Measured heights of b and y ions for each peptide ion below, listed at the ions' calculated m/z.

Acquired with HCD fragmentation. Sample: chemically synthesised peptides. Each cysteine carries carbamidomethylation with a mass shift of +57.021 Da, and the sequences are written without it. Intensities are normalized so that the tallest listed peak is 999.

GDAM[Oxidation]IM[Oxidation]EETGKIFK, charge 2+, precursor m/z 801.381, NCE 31
{391.128, 999} "b4"
{244.093, 989} "b3"
{1098.550, 919} "y9"
{294.181, 899} "y2"
{951.515, 599} "y8"
{1211.634, 509} "y10"
{147.113, 470} "y1"
{693.429, 440} "y6"
{822.472, 350} "y7"
{407.265, 310} "y3"
{592.382, 300} "y5"
{504.212, 250} "b5"
{606.321, 250} "y10^2+"
{715.357, 230} "y12^2+"
{679.838, 170} "y11^2+"
{1308.581, 120} "b12"
{549.779, 100} "y9^2+"
{535.360, 50} "y4"
{651.248, 40} "b6"
{780.290, 40} "b7"
{909.333, 40} "b8"

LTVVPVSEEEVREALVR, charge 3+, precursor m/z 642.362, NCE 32
{756.904, 999} "y13^2+"
{806.439, 160} "y14^2+"
{855.973, 150} "y15^2+"
{215.139, 80} "b2"
{658.844, 80} "y11^2+"
{314.207, 70} "b3"
{175.119, 50} "y1"
{708.378, 40} "y12^2+"
{906.497, 40} "y16^2+"
{413.276, 20} "b4"
{421.764, 20} "y7^2+"
{458.309, 20} "y4"
{550.807, 20} "y9^2+"

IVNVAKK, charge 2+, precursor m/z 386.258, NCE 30
{559.356, 999} "y5"
{658.425, 500} "y6"
{147.113, 430} "y1"
{346.245, 280} "y3"
{213.160, 270} "b2"
{275.208, 230} "y2"
{445.313, 160} "y4"
{327.203, 50} "b3"

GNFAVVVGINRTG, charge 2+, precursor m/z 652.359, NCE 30
{815.473, 999} "y8"
{617.337, 949} "y6"
{716.405, 779} "y7"
{914.542, 470} "y9"
{319.140, 450} "b3"
{390.177, 350} "b4"
{489.246, 260} "b5"
{172.072, 210} "b2"
{985.579, 210} "y10"
{560.315, 190} "y5"
{447.231, 160} "y4"
{588.314, 120} "b6"
{687.382, 30} "b7"
{1132.647, 30} "y11"
{177.087, 10} "y2"
{744.404, 10} "b8"